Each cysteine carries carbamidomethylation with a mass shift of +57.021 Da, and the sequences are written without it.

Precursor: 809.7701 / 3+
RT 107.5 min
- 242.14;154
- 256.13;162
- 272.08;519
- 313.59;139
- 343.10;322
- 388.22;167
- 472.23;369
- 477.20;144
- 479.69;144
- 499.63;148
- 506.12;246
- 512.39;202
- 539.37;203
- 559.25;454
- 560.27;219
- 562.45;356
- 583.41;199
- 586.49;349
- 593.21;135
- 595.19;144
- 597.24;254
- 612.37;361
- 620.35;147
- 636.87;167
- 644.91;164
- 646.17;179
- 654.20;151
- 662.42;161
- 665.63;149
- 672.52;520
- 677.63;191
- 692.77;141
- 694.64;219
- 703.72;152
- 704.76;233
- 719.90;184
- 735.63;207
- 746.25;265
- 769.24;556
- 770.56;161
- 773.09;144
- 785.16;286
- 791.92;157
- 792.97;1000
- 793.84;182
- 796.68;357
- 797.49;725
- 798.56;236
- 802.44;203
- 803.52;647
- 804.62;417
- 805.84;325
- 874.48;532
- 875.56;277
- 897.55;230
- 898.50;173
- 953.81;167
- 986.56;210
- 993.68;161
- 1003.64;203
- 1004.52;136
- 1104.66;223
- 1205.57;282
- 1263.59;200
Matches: {"AAIQGAASVAGLLVTTEAM[+15.9949]IAEAPR": "99%"}
Mods: oxidation on M19 | Calculated mass: 2426.2839 Da | Intensity explained: 36% | Bond coverage: 15 of 24 | From protein: 60 kDa chaperonin (TK0001_5829, A0A2N9AYM1) | Precursor neutral mass: 2426.288 Da | Order not shown by the fragments: A1-I3, Q4-A6, S8-V9, A10-G11, M19-A21, P24-R25
Assigned peaks: [(256.13, "b3+"), (272.08, "y2+"), (343.10, "y3+"), (472.23, "y4+"), (506.12, "b12++"), (512.39, "b6+"), (562.45, "b13++"), (583.41, "b7+"), (662.42, "b15++"), (769.24, "b9+"), (803.52, "y7+"), (804.62, "y7+ iso1"), (874.48, "y8+"), (875.56, "y8+ iso1"), (897.55, "b11+"), (1003.64, "y9+"), (1004.52, "y9+ iso1"), (1104.66, "y10+"), (1205.57, "y11+")]

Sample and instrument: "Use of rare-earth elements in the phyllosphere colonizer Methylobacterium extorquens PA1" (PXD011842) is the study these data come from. This one is from Methylorubrum extorquens PA1. Conditions of this sample: strain: PA1; material: bacterial cells; setting: in planta (Arabidopsis thaliana phyllosphere). The digesting enzyme was trypsin. Tandem mass spectra were obtained on Orbitrap Fusion by means of HCD fragmentation. Fragment masses are of low resolution, good to about 0.5 m/z.